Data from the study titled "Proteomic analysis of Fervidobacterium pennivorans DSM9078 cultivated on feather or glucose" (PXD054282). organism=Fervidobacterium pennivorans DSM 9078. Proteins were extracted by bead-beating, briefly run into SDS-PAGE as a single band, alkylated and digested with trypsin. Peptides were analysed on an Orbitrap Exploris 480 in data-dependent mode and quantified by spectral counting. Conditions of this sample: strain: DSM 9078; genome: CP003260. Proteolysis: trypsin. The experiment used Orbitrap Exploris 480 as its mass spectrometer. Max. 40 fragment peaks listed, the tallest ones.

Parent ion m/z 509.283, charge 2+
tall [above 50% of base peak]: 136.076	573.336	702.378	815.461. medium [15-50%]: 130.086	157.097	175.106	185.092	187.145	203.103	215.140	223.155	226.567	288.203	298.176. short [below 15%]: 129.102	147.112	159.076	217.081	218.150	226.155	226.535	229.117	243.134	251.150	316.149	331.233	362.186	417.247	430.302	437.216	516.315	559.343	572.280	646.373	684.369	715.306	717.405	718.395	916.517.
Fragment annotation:
288.20: y2 +IR
417.25: y3 +E
516.32: y4 +V
573.34: y5 +G
702.38: y6 +E
815.46: y7 +I
916.52: y8 +T
203.10: b2 +TT
684.37: y6-H2O
185.09: b2-H2O
298.18: b3-H2O
175.11: a2
129.10: int. GV-CO
157.10: int. GV
187.15: int. TI-CO
215.14: int. TI
229.12: int. VE
243.13: int. IE
Candidate peptides:
- TTIEGVEIR: 99%
Modifications: none
Elemental formula: C43H76N12O16
Species: Fervidobacterium pennivorans
Probable second peptide in the scan: HIEGYDYSEVIAK [z=3] - y1 147.11, y2 218.15, b2 251.15, y3 331.23, y4 430.30, b4 437.22, y5 559.34, y6 646.37, b6 715.31